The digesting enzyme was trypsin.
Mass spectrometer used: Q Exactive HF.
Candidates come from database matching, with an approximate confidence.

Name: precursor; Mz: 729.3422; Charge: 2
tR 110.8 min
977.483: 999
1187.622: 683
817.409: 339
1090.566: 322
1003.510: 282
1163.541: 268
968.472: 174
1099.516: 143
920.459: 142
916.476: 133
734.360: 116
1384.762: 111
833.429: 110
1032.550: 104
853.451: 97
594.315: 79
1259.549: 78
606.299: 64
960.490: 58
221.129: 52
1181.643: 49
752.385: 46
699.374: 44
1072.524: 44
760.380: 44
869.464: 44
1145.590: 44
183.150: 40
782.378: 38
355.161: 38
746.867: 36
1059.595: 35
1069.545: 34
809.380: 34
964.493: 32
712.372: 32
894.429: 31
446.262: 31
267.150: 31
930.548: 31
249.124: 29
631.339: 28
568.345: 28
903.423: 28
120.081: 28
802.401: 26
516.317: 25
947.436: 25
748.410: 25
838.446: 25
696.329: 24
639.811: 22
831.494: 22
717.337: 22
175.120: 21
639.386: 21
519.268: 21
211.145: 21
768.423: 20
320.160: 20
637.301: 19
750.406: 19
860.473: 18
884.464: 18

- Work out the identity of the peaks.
  175.120 is y1 +R, 516.317 is y4 +ELV, 631.339 is y5 +D, 760.380 is y6 +E, 817.409 is y7 +G, 916.476 is y8 +V, 1003.510 is y9 +S, 1163.541 is y10 +C[+57.0215], 267.150 is a2, 120.081 is Imm-F

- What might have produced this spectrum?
  FFC[+57.0215]SVGEDELVR (confidence 99%)
Another precursor seems to contribute: GTLPIGSVQSGWTR, charge 2, m/z 729.89; its peaks: 519.268 is y4, 606.299 is y5, 734.360 is y6, 833.429 is y7, 920.459 is y8, 977.483 is y9, 1090.566 is y10, 1187.622 is y11